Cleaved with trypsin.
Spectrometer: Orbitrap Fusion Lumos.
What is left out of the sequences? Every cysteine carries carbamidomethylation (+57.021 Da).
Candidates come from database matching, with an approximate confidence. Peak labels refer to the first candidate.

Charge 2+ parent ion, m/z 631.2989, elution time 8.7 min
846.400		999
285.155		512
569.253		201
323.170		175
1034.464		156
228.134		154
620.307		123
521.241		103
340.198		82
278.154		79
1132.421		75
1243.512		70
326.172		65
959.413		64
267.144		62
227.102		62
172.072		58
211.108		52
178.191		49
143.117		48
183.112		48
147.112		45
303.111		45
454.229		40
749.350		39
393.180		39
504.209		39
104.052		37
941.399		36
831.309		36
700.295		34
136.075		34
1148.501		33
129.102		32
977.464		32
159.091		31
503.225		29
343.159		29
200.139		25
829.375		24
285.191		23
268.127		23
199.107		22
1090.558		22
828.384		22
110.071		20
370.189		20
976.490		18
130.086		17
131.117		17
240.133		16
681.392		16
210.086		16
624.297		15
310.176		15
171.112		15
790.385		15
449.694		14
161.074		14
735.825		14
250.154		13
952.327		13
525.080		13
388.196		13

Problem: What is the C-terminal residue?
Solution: That is lysine (K).

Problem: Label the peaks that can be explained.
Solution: 147.112 [y1 +K], 278.154 [y2 +M], 393.180 [y3 +D], 521.241 [y4 +Q], 620.307 [y5 +V], 749.350 [y6 +E], 846.400 [y7 +P], 1034.464 [y9 +GM], 1148.501 [y10 +N], 228.134 [b2 +IN], 285.155 [b3 +G], 129.102 [y1-H2O], 130.086 [y1-NH3], 503.225 [y4-H2O], 504.209 [y4-NH3], 828.384 [y7-H2O], 829.375 [y7-NH3], 211.108 [b2-NH3], 267.144 [b3-H2O], 268.127 [b3-NH3], 200.139 [a2], 172.072 [internal-NG], 199.107 [internal-PE-CO], 227.102 [internal-PE], 303.111 [internal-NGM], 326.172 [internal-PEV], 343.159 [internal-VQD], 454.229 [internal-PEVQ], 569.253 [internal-PEVQD], 700.295 [internal-PEVQDM], 104.052 [imm. M]

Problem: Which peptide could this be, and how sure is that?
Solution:
1. INGMPEVQDMK (prob. 0.99)

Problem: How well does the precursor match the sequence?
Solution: The m/z should be 631.2994 in theory, so the error is -0.8 ppm.